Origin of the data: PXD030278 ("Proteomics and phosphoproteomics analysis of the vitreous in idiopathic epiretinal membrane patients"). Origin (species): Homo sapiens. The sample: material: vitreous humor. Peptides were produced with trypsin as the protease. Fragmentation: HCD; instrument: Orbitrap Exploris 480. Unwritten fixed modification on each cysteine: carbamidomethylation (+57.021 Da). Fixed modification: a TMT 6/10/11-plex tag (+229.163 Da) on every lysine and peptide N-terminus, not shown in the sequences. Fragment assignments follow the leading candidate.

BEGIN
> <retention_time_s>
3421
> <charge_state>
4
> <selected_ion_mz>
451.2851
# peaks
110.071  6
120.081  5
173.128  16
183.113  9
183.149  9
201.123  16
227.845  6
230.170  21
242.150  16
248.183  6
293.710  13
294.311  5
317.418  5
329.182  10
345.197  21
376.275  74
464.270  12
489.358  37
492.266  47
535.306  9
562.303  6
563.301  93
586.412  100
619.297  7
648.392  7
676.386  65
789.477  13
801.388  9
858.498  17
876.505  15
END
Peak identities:
- 376.275: y1
- 489.358: y2
- 586.412: y3
- 293.710: y3(2+)
- 345.197: b1
- 492.266: b2
- 563.301: b3
- 676.386: b4
- 789.477: b5
- 876.505: b6
- 858.498: b6-18
- 464.270: a2
- 535.306: a3
- 648.392: a4
- 173.128: int(LS-28)
- 183.113: int(LS-18)
- 201.123: int(LS)
- 242.150: int(LQ)
- 329.182: int(SLQ)
- 120.081: immonium F
- 230.170: tag ion
Peptide: DFALLSLQVPLK 99%
Elemental formula: C80[13C]8H146N16[15N]2O21
Theoretical neutral mass: 1801.1119 Da
Explained intensity: 91%
Bond coverage: 9 of 11
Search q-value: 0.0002
Precursor neutral mass: 1801.111 Da
Residues whose order the peaks leave open: L7-V9